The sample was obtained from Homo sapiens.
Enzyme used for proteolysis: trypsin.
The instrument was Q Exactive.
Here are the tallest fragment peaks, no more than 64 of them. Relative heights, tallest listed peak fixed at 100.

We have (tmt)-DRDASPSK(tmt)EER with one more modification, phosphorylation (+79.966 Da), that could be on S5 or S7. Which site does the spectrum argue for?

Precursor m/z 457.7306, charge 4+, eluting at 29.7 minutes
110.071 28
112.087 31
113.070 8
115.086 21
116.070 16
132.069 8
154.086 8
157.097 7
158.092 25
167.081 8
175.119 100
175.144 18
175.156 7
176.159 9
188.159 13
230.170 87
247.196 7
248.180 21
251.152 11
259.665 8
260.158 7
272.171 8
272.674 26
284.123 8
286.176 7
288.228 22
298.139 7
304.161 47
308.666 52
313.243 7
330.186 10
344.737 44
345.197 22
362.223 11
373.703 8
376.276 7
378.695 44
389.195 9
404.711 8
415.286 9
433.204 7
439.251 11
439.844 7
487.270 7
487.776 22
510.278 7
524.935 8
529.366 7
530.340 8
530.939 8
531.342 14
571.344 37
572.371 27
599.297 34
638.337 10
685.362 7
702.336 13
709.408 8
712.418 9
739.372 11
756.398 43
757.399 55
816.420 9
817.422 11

S5, not S7, is consistent with y5++ at 439.251 and y6++ at 487.776. The modification is located at S5, i.e. (tmt)-DRDAS(ph)PSK(tmt)EER.

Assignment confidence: near certain, 99%
Matched peaks: 175.119 (y1 +R), 304.161 (y2 +E), 433.204 (y3 +E), 439.251 (y5++ +SK(tmt)), 487.776 (y6++ +P), 345.197 (b1 +(tmt)-D), 251.152 (b2++ +R), 308.666 (b3++ +D), 158.092 (y1-NH3), 599.297 (b3-NH3), 378.695 (b5-H3PO4++), 112.087 (immonium R-NH3), 230.170 (cleaved tag)